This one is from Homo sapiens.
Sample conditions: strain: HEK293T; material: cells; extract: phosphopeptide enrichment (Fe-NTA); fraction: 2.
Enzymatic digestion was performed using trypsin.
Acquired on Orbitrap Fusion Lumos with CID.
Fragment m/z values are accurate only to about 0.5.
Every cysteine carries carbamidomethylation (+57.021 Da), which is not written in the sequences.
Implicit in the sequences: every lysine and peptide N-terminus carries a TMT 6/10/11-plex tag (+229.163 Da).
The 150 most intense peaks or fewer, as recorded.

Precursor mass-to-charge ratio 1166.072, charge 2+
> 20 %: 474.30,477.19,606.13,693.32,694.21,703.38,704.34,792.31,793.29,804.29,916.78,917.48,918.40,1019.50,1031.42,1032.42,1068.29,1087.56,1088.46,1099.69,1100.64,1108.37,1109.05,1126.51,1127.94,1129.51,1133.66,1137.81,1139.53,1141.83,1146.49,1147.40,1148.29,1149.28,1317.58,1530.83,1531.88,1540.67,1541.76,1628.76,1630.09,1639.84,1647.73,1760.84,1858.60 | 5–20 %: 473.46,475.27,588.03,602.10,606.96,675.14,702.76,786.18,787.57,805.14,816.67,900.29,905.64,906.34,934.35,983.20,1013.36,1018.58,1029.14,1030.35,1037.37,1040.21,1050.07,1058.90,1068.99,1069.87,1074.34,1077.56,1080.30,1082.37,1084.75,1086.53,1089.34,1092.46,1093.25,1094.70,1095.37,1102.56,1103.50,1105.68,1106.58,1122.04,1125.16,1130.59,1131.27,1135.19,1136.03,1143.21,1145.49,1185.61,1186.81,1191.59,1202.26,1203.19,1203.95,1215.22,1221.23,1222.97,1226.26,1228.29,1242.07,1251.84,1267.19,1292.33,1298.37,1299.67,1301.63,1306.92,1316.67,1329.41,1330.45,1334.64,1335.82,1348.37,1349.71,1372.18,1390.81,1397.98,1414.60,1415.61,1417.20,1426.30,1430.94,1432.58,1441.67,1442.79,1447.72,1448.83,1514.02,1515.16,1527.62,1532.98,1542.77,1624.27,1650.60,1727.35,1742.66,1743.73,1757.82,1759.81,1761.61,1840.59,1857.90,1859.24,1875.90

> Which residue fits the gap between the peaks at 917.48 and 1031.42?
It works out to 113.94, which fits asparagine (N) (residue mass 114.04).

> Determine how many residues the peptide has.
Its length is 16 residues.

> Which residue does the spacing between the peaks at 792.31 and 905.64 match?
That is a gap of 113.33, so it matches leucine or isoleucine (L/I) (residue mass 113.08).

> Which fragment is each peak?
b2 at 474.30, b2 isotope at 475.27, y2 at 477.19, y4 at 693.32, b4 at 703.38, b4 isotope at 704.34, b5-H2O at 786.18, y5 at 792.31, b5 at 804.29, b5 isotope at 805.14, b6-NH3 at 900.29, y6 at 905.64, b6 at 917.48, b7-H2O at 1013.36, y7 at 1018.58, b7 at 1031.42, b7 isotope at 1032.42, y8-H3PO4 at 1087.56, b8 at 1146.49, b8 isotope at 1147.40, y8 at 1185.61, y8 isotope at 1186.81, y10-H3PO4 at 1316.67, y10 at 1414.60, b11-H3PO4 at 1441.67, y11 at 1527.62, y12-H3PO4 at 1530.83, b12-H3PO4 at 1540.67, b12-H3PO4 isotope at 1541.76, y12 at 1628.76, y14-H3PO4 at 1759.81, y14 or b15-H3PO4 at 1857.90

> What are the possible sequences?
EDNDTINDS[Phospho]LIVSETK (99%)

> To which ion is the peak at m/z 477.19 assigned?
The ion y2 accounts for m/z 477.19: the last 2 residues (TK), charge 1+.

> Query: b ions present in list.
b2, b4, b5, b6, b7 and b8.

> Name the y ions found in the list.
y2, y4, y5, y6, y7, y8, y10, y11 and y12.

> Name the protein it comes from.
Telomere-associated protein RIF1 (RIF1, Q5UIP0), residues 1802 to 1817.